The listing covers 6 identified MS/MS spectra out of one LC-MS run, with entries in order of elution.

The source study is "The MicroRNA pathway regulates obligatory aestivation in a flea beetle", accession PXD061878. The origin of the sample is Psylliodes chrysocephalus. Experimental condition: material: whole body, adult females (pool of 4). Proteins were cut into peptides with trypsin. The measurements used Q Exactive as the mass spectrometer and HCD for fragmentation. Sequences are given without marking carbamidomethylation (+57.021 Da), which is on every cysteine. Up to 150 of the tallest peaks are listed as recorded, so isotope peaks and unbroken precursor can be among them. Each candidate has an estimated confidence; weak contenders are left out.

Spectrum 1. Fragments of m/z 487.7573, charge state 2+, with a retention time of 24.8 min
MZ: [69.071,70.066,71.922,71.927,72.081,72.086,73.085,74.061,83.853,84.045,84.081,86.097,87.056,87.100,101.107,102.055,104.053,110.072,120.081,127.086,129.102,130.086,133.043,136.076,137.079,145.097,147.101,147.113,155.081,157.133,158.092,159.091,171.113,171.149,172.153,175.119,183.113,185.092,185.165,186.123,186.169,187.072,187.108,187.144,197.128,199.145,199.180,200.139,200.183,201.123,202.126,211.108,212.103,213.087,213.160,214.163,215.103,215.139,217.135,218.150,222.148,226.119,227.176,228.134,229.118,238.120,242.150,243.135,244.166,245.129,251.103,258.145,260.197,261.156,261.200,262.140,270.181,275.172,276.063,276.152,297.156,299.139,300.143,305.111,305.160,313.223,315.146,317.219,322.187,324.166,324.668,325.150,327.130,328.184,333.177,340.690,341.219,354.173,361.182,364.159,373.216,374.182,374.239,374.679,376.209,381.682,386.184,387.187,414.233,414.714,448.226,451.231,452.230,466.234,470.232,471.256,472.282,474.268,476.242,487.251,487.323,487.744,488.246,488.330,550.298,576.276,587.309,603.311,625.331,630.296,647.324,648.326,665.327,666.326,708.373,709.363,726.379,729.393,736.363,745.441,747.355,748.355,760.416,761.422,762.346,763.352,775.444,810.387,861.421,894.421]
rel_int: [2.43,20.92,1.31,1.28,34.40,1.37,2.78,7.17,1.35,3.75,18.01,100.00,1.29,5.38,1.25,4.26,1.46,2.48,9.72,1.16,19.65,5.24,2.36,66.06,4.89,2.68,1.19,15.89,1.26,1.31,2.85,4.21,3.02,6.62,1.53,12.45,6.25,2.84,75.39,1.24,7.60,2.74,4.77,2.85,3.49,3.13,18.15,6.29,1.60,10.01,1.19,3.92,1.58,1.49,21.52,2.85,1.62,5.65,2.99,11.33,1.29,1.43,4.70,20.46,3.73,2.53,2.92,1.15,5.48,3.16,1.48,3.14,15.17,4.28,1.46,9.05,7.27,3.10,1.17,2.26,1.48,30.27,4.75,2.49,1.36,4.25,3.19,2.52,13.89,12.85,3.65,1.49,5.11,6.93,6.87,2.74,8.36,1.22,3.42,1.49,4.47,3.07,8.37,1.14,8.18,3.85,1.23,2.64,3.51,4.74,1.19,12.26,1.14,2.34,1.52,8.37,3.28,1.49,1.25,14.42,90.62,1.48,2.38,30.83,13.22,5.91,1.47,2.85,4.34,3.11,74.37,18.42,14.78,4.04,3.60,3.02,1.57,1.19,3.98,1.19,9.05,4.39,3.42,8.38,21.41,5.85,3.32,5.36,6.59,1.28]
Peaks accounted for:
- L/I immonium, 86.097
- a2, 185.165
- y5, 647.324
- V immonium, 72.081
- b2, 213.160
- y6, 762.346
- P immonium, 70.066
- y5 isotope, 648.326
- y2, 322.187
- y5++, 324.166
- y1, 175.119
- F immonium, 120.081
- a2 isotope, 186.169
- b3, 328.184
- y7, 861.421
- y6 isotope, 763.352
- L/I immonium isotope, 87.100
- int(DPN), 327.130
- int(VD-CO), 187.108
- y6++, 381.682
- y5++ isotope, 324.668
- y5-NH3, 630.296
- y1-NH3, 158.092
- b2 isotope, 214.163
- int(DP-CO), 185.092
- V immonium isotope, 73.085
- int(VD), 215.103
- int(PN), 212.103
- int(DP), 213.087
- y2-NH3, 305.160
- N immonium, 87.056
Candidates, best first: {"IVDPNNFR": "95%"}
Formula: C43H67N13O13 | Bonds covered: 5 of 7 | Stretches of unproven order: P4-N6

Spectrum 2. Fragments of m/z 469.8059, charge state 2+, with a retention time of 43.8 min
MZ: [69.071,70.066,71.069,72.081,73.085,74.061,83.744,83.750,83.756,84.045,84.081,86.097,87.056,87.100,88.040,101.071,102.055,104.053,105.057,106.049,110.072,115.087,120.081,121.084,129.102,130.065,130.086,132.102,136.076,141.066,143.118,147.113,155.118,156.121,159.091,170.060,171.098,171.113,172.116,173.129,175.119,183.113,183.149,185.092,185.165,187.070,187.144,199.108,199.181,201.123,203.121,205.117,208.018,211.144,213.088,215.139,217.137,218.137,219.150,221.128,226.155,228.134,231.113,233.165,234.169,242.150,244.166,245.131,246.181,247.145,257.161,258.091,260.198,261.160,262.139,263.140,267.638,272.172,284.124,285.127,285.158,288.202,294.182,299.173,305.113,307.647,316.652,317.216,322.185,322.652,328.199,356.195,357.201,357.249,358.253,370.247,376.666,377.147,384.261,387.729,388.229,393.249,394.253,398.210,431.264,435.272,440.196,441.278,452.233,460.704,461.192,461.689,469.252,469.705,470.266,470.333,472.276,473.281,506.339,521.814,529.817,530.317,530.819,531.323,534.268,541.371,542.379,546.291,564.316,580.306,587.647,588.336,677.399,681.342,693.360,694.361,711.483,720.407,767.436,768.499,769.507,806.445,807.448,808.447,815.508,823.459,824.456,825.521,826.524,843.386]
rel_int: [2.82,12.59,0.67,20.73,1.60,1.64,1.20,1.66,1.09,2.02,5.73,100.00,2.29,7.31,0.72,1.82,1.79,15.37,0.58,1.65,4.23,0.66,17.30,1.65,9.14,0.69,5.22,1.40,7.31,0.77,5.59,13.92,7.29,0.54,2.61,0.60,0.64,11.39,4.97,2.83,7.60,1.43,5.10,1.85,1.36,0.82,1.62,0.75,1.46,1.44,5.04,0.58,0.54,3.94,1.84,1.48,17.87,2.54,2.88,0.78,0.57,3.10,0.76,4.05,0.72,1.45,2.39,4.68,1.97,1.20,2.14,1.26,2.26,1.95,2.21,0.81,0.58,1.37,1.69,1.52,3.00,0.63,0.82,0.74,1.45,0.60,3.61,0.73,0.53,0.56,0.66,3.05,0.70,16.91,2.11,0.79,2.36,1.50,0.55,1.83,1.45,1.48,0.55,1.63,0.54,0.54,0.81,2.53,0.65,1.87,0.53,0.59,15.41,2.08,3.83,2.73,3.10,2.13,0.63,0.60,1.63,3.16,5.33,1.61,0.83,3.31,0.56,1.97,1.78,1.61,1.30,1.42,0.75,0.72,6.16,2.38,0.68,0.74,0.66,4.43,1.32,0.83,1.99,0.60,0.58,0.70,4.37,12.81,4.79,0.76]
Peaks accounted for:
- L/I immonium, 86.097
- y3, 357.249
- y1, 147.113
- y9, 825.521
- P immonium, 70.066
- b2, 171.113
- y1-H2O, 129.102
- L/I immonium isotope, 87.100
- K-NH3 immonium, 84.081
- a2, 143.118
- y1-NH3, 130.086
- int(LP-CO), 183.149
- y9 isotope, 826.524
- y8, 768.499
- int(LP), 211.144
- y5, 541.371
- b3, 228.134
- b4, 285.158
- y2, 260.198
- a4, 257.161
- y3 isotope, 358.253
- int(GLA), 242.150
- y8 isotope, 769.507
- int(GGLA), 299.173
- y7, 711.483
- P immonium isotope, 71.069
- y5 isotope, 542.379
Candidates, best first: {"IGGGLALPIK": "99%"}
Formula: C44H79N11O11 | Bonds covered: 8 of 9 | Stretches of unproven order: A6-L7

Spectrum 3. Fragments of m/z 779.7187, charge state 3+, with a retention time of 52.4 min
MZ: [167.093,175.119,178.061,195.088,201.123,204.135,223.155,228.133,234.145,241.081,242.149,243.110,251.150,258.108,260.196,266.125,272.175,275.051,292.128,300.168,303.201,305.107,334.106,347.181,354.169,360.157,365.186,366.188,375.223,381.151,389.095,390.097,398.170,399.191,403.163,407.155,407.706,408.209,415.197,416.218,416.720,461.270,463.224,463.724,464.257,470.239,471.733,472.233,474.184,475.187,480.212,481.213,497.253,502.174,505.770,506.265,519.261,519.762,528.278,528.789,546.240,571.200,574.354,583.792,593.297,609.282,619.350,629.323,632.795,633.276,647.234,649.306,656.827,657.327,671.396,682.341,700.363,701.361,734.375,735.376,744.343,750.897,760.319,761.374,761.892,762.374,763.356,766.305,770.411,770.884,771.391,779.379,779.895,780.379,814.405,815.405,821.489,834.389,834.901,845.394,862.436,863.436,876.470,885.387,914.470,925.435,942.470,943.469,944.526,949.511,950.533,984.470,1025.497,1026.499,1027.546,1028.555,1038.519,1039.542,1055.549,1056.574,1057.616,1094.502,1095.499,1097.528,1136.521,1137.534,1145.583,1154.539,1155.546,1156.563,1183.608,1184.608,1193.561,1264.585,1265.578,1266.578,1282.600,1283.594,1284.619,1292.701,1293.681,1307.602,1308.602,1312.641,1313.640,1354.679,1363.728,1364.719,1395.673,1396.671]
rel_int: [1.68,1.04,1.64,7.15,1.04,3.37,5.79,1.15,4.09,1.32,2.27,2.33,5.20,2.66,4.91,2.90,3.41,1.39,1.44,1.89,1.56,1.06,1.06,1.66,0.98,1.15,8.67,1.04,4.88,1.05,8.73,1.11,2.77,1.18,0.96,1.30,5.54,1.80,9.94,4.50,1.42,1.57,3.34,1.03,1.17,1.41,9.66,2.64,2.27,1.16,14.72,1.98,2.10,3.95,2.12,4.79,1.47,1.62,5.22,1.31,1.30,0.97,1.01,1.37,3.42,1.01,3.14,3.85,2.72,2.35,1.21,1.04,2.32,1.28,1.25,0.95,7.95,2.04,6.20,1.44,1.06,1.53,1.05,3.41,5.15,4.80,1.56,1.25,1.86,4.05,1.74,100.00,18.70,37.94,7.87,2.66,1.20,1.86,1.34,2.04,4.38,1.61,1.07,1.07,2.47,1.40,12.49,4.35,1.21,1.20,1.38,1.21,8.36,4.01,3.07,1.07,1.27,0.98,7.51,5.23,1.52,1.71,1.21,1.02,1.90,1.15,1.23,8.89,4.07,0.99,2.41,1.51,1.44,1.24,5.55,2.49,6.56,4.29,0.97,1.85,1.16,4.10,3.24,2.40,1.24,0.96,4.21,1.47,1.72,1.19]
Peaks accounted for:
- b8, 942.470
- b8++, 471.733
- y9, 1154.539
- y8, 1025.497
- b6, 700.363
- b7, 814.405
- b9, 1055.549
- y10, 1282.600
- y6, 734.375
- y10-NH3, 1265.578
- b7++, 407.706
- b4, 528.278
- y2, 260.196
- y3, 375.223
- y12++, 762.374
- y4, 506.265
- y7, 862.436
- b8 isotope, 943.469
- y10 isotope, 1283.594
- y9 isotope, 1155.546
- y8 isotope, 1026.499
- b5, 629.323
- b8-NH3++, 463.224
- y5, 619.350
- a9, 1027.546
- y10-H2O++, 632.795
- int(QE), 258.108
- b7 isotope, 815.405
- b8++ isotope, 472.233
- y10-NH3 isotope, 1266.578
- a8, 914.470
- b10, 1183.608
- b11, 1312.641
- int(NQ), 243.110
- b11++, 656.827
- int(QL), 242.149
- b6 isotope, 701.361
- y9-H2O, 1136.521
- b7++ isotope, 408.209
- y11, 1395.673
- b9-NH3++, 519.762
- y7 isotope, 863.436
- b10 isotope, 1184.608
- int(YQ), 292.128
- y6 isotope, 735.376
- b8-NH3, 925.435
- b10-NH3++, 583.792
- int(YQD), 407.155
- b11++ isotope, 657.327
- b9-NH3, 1038.519
- b11 isotope, 1313.640
- y10-H2O, 1264.585
- y11 isotope, 1396.671
- b7-NH3++, 399.191
- int(DLMD), 475.187
- int(DLM), 360.157
- y9-H2O isotope, 1137.534
- a9 isotope, 1028.555
- b8-NH3++ isotope, 463.724
Candidates, best first: {"LREETANQLQEYQDLMDIK": "99%"}
Formula: C99H161N27O36S | Bonds covered: 14 of 18 | Stretches of unproven order: L1-E4, I18-K19
Likely co-fragmented peptide: GHADNLEFVLSAVGK/2 at m/z 778.91, with b2 195.088, y2 204.135, b3 266.125, y3 303.201, b4 381.151, y5 461.270, y6 574.354

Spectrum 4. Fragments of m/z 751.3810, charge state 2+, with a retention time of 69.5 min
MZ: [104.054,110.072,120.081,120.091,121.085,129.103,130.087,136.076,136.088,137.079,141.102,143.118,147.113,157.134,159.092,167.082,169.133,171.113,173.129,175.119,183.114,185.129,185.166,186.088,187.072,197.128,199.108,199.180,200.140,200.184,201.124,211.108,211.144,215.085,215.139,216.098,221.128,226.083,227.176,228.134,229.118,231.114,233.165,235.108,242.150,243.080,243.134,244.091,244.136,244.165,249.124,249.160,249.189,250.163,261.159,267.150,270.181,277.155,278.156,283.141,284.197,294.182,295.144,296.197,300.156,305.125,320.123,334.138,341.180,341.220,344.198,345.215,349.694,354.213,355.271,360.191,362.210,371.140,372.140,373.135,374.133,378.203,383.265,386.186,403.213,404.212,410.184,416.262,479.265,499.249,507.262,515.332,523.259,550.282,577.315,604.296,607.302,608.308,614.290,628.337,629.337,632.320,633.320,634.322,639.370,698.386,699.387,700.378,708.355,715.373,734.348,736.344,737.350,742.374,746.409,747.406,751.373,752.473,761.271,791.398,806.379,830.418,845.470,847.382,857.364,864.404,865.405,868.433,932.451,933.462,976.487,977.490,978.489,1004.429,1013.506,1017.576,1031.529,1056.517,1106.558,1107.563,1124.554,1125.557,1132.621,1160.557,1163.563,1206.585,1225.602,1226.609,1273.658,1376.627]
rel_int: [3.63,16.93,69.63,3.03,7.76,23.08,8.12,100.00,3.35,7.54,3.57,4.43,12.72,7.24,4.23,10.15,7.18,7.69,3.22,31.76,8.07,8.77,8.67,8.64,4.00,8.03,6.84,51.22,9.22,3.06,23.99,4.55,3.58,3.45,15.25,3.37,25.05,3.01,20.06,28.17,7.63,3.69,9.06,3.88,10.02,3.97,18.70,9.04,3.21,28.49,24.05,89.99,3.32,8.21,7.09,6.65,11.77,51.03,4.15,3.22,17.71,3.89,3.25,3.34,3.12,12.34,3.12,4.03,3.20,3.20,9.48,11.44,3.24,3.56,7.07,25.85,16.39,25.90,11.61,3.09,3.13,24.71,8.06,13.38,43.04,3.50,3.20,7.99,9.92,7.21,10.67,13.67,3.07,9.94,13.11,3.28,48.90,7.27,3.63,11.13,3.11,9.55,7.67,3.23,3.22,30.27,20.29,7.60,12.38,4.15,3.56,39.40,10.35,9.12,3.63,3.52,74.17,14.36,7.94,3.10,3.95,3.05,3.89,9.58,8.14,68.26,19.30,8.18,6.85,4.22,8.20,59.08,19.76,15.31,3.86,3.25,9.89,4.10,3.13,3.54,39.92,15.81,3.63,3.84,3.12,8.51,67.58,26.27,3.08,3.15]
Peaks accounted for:
- Y immonium, 136.076
- a2, 249.160
- F immonium, 120.081
- y7, 864.404
- y10, 1225.602
- y8, 977.490
- b2, 277.155
- y5, 607.302
- y3, 403.213
- y9, 1124.554
- y6, 736.344
- y1, 175.119
- y10 isotope, 1226.609
- b3-H2O, 360.191
- int(TF-CO), 221.128
- b3, 378.203
- int(TF), 249.124
- y8 isotope, 978.489
- y7 isotope, 865.405
- int(LTF), 362.210
- y9 isotope, 1125.557
- int(LT), 215.139
- y3-NH3, 386.186
- b4-H2O, 507.262
- y6 isotope, 737.350
- int(LQ), 242.150
- y4, 550.282
- y7-NH3, 847.382
- int(LTF-H2O), 344.198
- precursor-H2O++, 742.374
- int(FL-CO), 233.165
- a2 isotope, 250.163
- int(LT-H2O), 197.128
- F immonium isotope, 121.085
- Y immonium isotope, 137.079
- y5 isotope, 608.308
- int(FL), 261.159
- b2 isotope, 278.156
- int(EGF), 334.138
- int(EG), 187.072
- int(TF-H2O), 231.114
- M immonium, 104.054
- y3 isotope, 404.212
- y10-H2O++, 604.296
Candidates, best first: {"YLTFLQEGFPMR": "99%"}
Formula: C71H104N16O18S | Bonds covered: 9 of 11 | Stretches of unproven order: Y1-L2, P10-M11

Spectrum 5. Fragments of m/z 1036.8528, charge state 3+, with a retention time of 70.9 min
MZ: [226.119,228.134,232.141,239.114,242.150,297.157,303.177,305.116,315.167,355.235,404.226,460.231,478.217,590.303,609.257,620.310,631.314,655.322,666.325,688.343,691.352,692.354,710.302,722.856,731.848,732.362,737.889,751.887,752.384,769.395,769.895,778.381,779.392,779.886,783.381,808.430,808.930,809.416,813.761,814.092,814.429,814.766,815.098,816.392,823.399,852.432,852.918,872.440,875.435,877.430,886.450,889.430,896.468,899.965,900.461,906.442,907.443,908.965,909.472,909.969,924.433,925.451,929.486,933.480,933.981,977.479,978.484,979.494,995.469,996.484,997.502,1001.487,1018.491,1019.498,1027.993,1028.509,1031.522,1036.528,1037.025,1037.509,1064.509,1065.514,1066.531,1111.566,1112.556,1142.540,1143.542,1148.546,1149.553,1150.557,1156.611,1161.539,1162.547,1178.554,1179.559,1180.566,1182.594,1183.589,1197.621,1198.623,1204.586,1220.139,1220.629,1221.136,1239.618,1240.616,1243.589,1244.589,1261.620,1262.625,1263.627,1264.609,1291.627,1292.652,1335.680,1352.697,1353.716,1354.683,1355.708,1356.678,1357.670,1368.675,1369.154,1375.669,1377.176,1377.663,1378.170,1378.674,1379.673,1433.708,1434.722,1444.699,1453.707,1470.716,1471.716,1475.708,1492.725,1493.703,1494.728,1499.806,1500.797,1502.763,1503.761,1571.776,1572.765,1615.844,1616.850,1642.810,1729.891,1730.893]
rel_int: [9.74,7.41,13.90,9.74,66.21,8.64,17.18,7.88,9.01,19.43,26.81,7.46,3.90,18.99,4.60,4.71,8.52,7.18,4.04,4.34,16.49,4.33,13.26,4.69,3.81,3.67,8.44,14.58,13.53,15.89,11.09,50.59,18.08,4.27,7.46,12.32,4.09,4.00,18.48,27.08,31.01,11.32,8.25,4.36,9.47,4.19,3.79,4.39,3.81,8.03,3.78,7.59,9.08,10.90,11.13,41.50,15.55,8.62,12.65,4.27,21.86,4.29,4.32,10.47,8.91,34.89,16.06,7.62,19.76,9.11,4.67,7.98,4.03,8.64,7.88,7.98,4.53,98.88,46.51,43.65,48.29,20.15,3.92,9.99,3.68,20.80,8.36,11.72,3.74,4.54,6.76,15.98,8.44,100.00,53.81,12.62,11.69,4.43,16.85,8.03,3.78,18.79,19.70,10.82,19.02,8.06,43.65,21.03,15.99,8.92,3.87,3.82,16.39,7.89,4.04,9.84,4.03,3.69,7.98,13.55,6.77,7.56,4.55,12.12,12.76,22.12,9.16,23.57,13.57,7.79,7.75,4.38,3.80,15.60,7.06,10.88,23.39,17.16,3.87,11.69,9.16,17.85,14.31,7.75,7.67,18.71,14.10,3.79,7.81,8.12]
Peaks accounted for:
- int(AGI), 242.150
- y11, 1243.589
- y8, 924.433
- y11 isotope, 1244.589
- y10, 1142.540
- y9, 995.469
- int(LQL), 355.235
- b11, 1239.618
- b14++, 769.395
- y13, 1470.716
- y12, 1356.678
- y6, 710.302
- b10, 1182.594
- b14++ isotope, 769.895
- b17++, 933.480
- b9, 1111.566
- b12, 1352.697
- y7, 823.399
- b7, 896.468
- b17++ isotope, 933.981
- y10 isotope, 1143.542
- b11 isotope, 1240.616
- y14, 1571.776
- b6, 783.381
- b5, 655.322
- y13 isotope, 1471.716
- y12 isotope, 1357.670
- b11++, 620.310
- b8, 997.502
- y5, 609.257
- b10 isotope, 1183.589
- b12-NH3, 1335.680
- y4, 478.217
- y13-NH3, 1453.707
- y15, 1642.810
Candidates, best first: {"FQEHLQLTNAGINATNITFATLTMESDK": "99%"}
Formula: C135H214N36O46S | Bonds covered: 20 of 27 | Stretches of unproven order: F1-L5, E25-K28

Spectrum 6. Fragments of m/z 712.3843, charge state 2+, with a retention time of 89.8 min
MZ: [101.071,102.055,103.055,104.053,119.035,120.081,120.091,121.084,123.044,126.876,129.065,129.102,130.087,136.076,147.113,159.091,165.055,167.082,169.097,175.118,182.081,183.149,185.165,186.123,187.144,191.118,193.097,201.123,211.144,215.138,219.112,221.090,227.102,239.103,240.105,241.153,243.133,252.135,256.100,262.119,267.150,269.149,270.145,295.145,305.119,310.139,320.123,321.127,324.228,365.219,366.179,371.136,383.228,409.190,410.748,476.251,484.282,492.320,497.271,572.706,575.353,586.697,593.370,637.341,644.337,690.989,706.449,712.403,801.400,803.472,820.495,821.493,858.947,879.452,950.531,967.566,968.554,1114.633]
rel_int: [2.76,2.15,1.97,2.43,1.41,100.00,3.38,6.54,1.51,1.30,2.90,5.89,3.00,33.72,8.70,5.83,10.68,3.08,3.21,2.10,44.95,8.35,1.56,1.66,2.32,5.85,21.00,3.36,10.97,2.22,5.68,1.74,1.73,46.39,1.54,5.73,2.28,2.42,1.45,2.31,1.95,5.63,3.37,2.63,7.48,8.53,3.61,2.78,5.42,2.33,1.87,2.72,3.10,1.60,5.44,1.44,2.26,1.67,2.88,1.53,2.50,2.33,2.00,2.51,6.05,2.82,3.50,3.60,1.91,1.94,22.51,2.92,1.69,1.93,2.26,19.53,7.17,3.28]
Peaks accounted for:
- F immonium, 120.081
- y2, 239.103
- y1, 182.081
- Y immonium, 136.076
- b8, 820.495
- b9, 967.566
- b2, 211.144
- y3, 310.139
- a2, 183.149
- F immonium isotope, 121.084
- int(PATINF), 644.337
- int(FA-CO), 191.118
- int(FA), 219.112
- b3, 324.228
- b7, 706.449
- int(PAT), 270.145
- b10, 1114.633
- int(PA), 169.097
- int(IPAT), 383.228
- b8 isotope, 821.493
- int(AG), 129.065
- int(PATIN), 497.271
- int(AG-CO), 101.071
- int(FF), 295.145
- b6-H2O, 575.353
- int(PAT-H2O), 252.135
- int(TI-CO), 187.144
- int(NF), 262.119
- b9-NH3, 950.531
- int(TI), 215.138
- b6, 593.370
- int(FF-CO), 267.150
- b8-NH3, 803.472
- int(FFA), 366.179
- y2-H2O, 221.090
- b5, 492.320
- int(NFF), 409.190
- y2 isotope, 240.105
- int(TINF), 476.251
Candidates, best first: {"LPIPATINFFAGY": "99%"}
Formula: C71H102N14O17 | Bonds covered: 10 of 12 | Stretches of unproven order: L1-P2, P4-A5